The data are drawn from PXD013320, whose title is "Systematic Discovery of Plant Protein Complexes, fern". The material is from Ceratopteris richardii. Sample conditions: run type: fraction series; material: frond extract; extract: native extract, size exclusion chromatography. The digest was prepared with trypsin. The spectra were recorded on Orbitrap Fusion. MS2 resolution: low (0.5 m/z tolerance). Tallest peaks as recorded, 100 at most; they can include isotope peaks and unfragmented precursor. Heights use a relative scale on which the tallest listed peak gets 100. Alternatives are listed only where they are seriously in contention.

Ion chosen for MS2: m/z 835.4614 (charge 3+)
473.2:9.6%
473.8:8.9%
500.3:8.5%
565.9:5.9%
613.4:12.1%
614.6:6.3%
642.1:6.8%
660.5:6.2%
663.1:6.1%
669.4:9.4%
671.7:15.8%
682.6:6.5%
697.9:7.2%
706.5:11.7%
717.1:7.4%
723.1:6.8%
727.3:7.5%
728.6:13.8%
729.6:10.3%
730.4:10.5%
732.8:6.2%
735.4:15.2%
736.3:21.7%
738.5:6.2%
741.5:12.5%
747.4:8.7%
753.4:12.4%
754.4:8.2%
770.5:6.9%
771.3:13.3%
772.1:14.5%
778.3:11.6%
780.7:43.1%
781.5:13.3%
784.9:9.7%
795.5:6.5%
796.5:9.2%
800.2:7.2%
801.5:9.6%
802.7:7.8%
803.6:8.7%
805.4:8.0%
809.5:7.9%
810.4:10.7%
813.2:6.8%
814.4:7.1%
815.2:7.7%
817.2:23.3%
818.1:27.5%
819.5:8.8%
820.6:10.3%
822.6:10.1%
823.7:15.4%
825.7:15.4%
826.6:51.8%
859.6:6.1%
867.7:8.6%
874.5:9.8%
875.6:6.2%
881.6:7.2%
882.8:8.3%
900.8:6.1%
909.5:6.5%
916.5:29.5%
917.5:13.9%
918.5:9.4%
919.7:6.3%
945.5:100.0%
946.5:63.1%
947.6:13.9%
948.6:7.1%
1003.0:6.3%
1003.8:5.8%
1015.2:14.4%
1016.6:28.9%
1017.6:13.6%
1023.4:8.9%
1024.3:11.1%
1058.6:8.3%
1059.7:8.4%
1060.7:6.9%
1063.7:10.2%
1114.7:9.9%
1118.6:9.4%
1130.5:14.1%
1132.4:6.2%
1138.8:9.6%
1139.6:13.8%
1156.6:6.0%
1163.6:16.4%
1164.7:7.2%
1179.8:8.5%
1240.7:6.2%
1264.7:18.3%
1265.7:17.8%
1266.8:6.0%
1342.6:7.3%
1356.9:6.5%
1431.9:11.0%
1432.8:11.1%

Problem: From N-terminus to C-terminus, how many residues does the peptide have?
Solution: 24 residues long.

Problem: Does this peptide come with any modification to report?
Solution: Modified: yes (oxidation on M10).

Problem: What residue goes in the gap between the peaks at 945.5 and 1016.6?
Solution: The match is alanine (A): gap 71.1, residue mass 71.0.

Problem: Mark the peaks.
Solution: 500.3 b5, 613.4 b6, 614.6 b6 isotope, 671.7 b13++, 682.6 y13++, 741.5 b7, 747.4 y7, 780.7 b15++, 805.4 y15++, 882.8 y17++, 945.5 y9, 1003.0 y19++, 1015.2 b20++, 1016.6 y10, 1017.6 y10 isotope, 1059.7 y20++, 1138.8 y22++, 1163.6 y11, 1164.7 y11 isotope, 1179.8 b23++, 1240.7 b12, 1264.7 y12, 1265.7 y12 isotope

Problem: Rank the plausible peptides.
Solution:
#1 VETGILKPGM(ox)VVTFAPTGLTTEVK [99%]

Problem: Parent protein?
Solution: Elongation factor 1-alpha (KP509_11G084400, A0A8T2TRB1), residues 255 to 278.

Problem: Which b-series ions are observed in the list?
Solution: b5, b6, b7, b12, b13, b15, b20 and b23.

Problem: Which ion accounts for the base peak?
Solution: It is y9 at m/z 945.5: the last 9 residues (PTGLTTEVK), charge 1+.